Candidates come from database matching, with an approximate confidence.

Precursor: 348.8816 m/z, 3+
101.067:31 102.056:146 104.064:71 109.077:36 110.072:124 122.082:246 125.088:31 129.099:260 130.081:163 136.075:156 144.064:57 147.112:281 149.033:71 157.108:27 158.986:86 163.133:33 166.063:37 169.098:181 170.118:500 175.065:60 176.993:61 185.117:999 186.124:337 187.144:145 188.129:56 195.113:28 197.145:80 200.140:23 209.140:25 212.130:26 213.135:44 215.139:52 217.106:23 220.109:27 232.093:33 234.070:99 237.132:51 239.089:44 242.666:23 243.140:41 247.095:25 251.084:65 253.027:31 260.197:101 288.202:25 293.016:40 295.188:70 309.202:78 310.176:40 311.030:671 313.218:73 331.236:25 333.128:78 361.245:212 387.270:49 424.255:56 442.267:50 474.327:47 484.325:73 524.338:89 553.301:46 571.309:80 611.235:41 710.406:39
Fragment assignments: 147.112 = y1 +K; 260.197 = y2 +L; 361.245 = y3 +T; 474.327 = y4 +I; 200.140 = b2 +KA; 442.267 = b4 +LE; 571.309 = b5 +E; 424.255 = b4-H2O; 553.301 = b5-H2O; 102.056 = imm. E
Putative IDs: {"KALEEITLK": 0.90}
Formula: C47H85N11O15 | Monoisotopic mass: 1043.6227 Da | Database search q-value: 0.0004 | Precursor neutral mass: 1043.623 Da | Residues whose order the peaks leave open: K1-A2, L3-E4

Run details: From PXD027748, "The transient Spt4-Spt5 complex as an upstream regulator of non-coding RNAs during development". The sample derives from Paramecium tetraurelia. Sample conditions: material: whole-cell extract; time: beginning of sexual cycle (meiosis); medium: WGP medium, then starved; extract: anti-FLAG immunoprecipitate. Digested with trypsin. What were the spectra measured on? Q Exactive.